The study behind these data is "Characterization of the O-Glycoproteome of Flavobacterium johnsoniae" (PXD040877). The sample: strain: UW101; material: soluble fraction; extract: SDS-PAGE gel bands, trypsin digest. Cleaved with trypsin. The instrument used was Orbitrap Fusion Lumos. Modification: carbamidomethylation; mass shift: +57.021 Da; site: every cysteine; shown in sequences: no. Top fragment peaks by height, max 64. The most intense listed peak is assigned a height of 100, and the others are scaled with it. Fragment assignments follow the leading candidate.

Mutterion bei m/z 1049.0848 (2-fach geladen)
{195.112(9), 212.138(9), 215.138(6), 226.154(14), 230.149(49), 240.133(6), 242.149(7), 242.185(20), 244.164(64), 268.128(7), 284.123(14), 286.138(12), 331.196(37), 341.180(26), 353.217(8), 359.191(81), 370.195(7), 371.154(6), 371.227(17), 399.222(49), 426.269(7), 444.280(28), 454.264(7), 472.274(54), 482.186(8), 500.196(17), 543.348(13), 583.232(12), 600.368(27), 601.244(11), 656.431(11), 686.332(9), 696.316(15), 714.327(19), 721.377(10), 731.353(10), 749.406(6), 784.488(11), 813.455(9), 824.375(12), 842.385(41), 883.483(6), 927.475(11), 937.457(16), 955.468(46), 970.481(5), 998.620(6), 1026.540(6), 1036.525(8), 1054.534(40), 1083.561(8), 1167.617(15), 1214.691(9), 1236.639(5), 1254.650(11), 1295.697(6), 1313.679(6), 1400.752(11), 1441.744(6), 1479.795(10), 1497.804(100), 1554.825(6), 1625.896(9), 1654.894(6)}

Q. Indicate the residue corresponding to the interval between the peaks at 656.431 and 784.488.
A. Difference 128.057, in line with glutamine (Q) (residue mass 128.059).

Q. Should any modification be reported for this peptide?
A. No modification to report.

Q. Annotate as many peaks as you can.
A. 244.164 -> y2, 331.196 -> y3, 444.280 -> y4, 543.348 -> y5, 656.431 -> y6, 784.488 -> y7, 998.620 -> y9, 1214.691 -> y11, 1400.752 -> y13, 1497.804 -> y14, 749.406 -> y14 2+, 1625.896 -> y15, 813.455 -> y15 2+, 230.149 -> b2, 359.191 -> b3, 472.274 -> b4, 600.368 -> b5, 883.483 -> b8, 1313.679 -> b12, 1441.744 -> b13, 721.377 -> b13 2+, 1554.825 -> b14, 226.154 -> y2-H2O, 426.269 -> y4-H2O, 1479.795 -> y14-H2O, 212.138 -> b2-H2O, 341.180 -> b3-H2O, 454.264 -> b4-H2O, 215.138 -> int(TL), 242.149 -> int(LQ), 242.185 -> int(LK), 284.123 -> int(PGE), 353.217 -> int(KEL-H2O), 371.154 -> int(PGES), 371.227 -> int(KEL), 500.196 -> int(PGESE), 601.244 -> int(PGESET)

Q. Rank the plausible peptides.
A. TKELKPGESETLQLVLSPK - confident, 99%